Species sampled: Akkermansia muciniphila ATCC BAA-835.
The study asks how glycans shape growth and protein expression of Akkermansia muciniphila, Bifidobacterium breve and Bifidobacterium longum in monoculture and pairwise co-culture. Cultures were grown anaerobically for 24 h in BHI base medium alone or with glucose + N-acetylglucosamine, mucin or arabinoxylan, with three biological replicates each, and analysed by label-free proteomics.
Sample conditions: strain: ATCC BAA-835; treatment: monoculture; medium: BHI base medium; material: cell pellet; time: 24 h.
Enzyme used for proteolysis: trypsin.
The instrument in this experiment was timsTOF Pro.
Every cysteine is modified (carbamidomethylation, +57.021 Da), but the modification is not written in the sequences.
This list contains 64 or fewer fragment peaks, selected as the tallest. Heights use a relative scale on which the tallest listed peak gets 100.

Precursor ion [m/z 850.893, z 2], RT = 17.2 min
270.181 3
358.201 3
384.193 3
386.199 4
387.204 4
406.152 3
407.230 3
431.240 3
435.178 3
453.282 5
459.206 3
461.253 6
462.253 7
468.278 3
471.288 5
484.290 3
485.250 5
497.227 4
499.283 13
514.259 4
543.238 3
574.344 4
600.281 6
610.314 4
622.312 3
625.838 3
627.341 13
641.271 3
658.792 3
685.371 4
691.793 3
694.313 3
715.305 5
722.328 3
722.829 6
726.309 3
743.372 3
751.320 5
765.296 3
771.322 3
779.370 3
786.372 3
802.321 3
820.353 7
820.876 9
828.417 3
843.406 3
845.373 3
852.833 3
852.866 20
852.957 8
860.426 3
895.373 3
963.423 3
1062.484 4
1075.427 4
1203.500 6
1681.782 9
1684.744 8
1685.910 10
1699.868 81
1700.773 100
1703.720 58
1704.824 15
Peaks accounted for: 485.250 (y3+ +YFR); 600.281 (y4+ +D); 722.328 (y13++); 386.199 (b5+); 499.283 (b6+ +L); 627.341 (b7+ +Q); 610.314 (b7-NH3+); 471.288 (a6+); 1700.773 (precursor+)
Proposed sequence: SGLGALQGDTSNDYFR (0.65)